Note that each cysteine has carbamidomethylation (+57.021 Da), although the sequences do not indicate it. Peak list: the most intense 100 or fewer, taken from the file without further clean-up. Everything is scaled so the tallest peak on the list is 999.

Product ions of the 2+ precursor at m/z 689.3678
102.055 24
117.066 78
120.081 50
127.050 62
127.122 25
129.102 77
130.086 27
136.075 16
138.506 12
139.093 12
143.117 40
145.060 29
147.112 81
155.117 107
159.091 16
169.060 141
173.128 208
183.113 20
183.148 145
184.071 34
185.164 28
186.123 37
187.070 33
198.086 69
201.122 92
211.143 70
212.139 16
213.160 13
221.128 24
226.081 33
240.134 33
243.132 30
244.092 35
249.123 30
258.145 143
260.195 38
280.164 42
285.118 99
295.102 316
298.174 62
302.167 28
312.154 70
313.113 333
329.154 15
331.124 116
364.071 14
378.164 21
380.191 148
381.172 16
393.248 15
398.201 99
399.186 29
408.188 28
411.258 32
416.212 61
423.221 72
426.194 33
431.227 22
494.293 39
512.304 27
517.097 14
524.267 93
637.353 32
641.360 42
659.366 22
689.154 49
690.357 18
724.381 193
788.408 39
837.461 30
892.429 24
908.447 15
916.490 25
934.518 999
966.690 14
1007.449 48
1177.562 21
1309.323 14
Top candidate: EGGSIPISLTFEK - secure, 99%
Elemental formula: C62H100N14O21
Calculated mass: 1376.7187 Da
Share of listed intensity explained: 66%
Backbone bonds with an ion: 10 of 12
Observed mass: 1376.721 Da
Stretches of unproven order: E1-G2, F11-E12
Fragment annotation:
y8: 934.518
b4-H2O: 313.113
SI-CO internal: 173.128
y6: 724.381
IP-CO internal: 183.148
y2-H2O: 258.145
b2-H2O: 169.060
b4: 331.124
y4: 524.267
SI internal: 201.122
y1: 147.112
GS-CO internal: 117.066
y1-H2O: 129.102
y3: 423.221
IP internal: 211.143
SIP internal: 298.174
GS-H2O internal: 127.050
imm(F): 120.081
SIP-H2O internal: 280.164
b3: 244.092
b3-H2O: 226.081
b5-H2O: 426.194
b2: 187.070
SIPI internal: 411.258
y5: 637.353
y7: 837.461
TF internal: 249.123
GS internal: 145.060
SLT internal: 302.167
y1-NH3: 130.086
PISLT internal: 512.304
a1: 102.055
TF-CO internal: 221.128
TFE internal: 378.164
SI-H2O internal: 183.113

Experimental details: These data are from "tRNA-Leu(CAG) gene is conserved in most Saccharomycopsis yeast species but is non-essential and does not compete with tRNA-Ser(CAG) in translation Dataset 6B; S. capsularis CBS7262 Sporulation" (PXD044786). Species of origin: Saccharomycopsis capsularis. Recorded for this sample: strain: CBS7262; material: cells; treatment: sporulation conditions; medium: YM agar; time: 24 days at 25°C. The protein sample was treated with trypsin for digestion. Measurements were performed with Q Exactive as the instrument. Peaks come from MaxQuant's processed lists, in which most multiply charged fragments are given as 1+.